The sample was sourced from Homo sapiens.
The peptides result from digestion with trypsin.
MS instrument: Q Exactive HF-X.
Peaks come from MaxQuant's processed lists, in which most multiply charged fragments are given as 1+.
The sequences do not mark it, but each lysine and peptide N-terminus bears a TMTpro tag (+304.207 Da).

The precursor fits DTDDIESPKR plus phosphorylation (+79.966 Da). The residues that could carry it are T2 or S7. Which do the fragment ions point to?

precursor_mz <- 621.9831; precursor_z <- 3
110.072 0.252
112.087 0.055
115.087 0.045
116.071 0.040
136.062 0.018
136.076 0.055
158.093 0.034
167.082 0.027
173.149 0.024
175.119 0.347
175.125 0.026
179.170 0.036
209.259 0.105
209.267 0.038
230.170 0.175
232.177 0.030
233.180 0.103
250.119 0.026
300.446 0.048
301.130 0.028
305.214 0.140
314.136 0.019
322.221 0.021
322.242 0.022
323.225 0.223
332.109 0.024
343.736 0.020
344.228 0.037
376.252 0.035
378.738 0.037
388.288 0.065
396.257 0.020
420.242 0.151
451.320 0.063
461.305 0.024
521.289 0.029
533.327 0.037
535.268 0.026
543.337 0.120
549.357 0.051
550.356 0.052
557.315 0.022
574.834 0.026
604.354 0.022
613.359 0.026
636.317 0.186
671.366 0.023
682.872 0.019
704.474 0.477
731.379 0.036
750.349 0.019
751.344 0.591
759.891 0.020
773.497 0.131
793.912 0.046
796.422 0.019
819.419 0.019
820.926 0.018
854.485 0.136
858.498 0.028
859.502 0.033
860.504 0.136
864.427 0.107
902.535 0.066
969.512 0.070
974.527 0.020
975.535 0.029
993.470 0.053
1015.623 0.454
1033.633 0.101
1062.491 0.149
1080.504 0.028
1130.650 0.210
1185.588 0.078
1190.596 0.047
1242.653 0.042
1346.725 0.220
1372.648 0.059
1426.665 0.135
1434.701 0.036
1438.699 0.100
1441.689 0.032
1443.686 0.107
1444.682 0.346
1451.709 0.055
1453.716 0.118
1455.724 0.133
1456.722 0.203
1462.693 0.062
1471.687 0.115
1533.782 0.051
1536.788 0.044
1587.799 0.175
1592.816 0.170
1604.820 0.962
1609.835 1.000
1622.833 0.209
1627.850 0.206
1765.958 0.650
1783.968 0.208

For b3 at 636.317, b4 at 751.344 and b5 at 864.427, S7 gives a match and placement on T2 gives none. The site is S7: DTDDIES[Phospho]PKR.

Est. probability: 0.99
What each peak is: imm. R-NH3 at 112.087; y1-NH3 at 158.093; y1 at 175.119; intact tag at 305.214; int. TDD at 332.109; y3-NH3^2+ at 344.228; b1 at 420.242; b2 at 521.289; b3 at 636.317; y3 at 704.474; b4 at 751.344; y4-H3PO4 at 773.497; b9-H3PO4^2+ at 796.422; b5 at 864.427; y5-H3PO4 at 902.535; b6 at 993.470; y6-H3PO4 at 1015.623; b7-H3PO4 at 1062.491; y7-H3PO4 at 1130.650; y9-H3PO4 at 1346.725